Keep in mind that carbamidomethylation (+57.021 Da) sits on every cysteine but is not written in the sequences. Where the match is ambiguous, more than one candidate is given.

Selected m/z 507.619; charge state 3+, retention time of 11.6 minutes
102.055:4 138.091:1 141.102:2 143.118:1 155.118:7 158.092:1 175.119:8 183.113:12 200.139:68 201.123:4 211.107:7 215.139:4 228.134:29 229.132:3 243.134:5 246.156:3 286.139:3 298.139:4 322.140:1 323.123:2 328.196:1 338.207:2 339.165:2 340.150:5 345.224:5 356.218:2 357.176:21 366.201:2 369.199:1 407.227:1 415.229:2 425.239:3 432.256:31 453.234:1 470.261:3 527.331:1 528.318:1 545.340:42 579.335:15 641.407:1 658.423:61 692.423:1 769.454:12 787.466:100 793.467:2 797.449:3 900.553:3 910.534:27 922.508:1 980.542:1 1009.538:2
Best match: LDGILSETIPIHGR
Match probability: 90%
Modifications: none | Molecular formula: C67H113N19O21 | Calculated monoisotopic mass: 1519.8358 Da | Intensity explained: 9% | Bonds covered: 8 of 13 | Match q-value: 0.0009 | Observed mass: 1519.835 Da
Peaks accounted for: 102.055 is immonium E, 158.092 is y1-NH3, 175.119 is y1, 201.123 is a2, 211.107 is b2-H2O, 286.139 is b3, 369.199 is y3, 579.335 is y5, 692.423 is y6, 793.467 is y7, 922.508 is y8, 1009.538 is y9

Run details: The sample was digested using trypsin. Mass spectrometer: Orbitrap Fusion Lumos.